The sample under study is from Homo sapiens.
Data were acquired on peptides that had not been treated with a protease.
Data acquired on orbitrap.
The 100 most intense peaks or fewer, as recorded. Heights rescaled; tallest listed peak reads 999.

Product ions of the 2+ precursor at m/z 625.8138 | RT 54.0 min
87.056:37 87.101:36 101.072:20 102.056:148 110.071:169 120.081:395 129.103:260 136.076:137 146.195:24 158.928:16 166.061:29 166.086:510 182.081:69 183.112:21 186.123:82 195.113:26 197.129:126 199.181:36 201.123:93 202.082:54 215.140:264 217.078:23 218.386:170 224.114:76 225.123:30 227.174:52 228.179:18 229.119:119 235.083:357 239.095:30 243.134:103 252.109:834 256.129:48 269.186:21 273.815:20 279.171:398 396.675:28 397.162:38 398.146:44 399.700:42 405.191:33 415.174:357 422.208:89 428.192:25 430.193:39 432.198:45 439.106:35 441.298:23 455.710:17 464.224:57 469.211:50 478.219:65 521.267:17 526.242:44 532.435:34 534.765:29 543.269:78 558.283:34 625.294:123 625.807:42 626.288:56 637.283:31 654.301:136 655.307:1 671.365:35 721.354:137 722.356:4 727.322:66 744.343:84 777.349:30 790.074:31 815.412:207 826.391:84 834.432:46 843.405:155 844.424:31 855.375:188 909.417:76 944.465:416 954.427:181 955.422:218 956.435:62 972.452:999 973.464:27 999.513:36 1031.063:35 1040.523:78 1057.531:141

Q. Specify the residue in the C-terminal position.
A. Residue: phenylalanine (F).

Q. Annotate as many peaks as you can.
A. y1 +F (166.09); y2 +I (279.17); y8 (999.51); b2 +NH (252.11); b3 +Y (415.17); b4 +K (543.27); b6 +SN (744.34); b7 +V (843.41); b7++ (422.21); b8 +E (972.45); b2-NH3 (235.08); b3-H2O (397.16); b3-NH3 (398.15); b4-NH3 (526.24); b6-NH3 (727.32); b7-NH3 (826.39); b8-NH3 (955.42); b8-NH3++ (478.22); b9-NH3++ (534.77); a1 (87.06); a2 (224.11); a7 (815.41); a8 (944.47); internal VE-CO (201.12); internal SN (202.08); internal EI-CO (215.14); internal EI-H2O (225.12); internal VE (229.12); internal EI (243.13); internal SNVE (430.19); imm(E) (102.06); imm(H) (110.07); imm(F) (120.08); imm(Y) (136.08); b8 isotope (973.46)

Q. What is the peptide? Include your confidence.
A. NHYKSNVEIF
Assignment confidence: 0.99
Next best: nothing close

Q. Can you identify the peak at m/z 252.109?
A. The ion observed at m/z 252.109 is b2. It represents the first 2 residues (NH), charge 1+.

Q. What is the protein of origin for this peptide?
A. Protein SDA1 homolog (SDAD1, Q9NVU7), residues 36 to 45.

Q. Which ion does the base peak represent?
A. The peak at m/z 972.452 is the ion b8, which here means the first 8 residues (NHYKSNVE), charge 1+.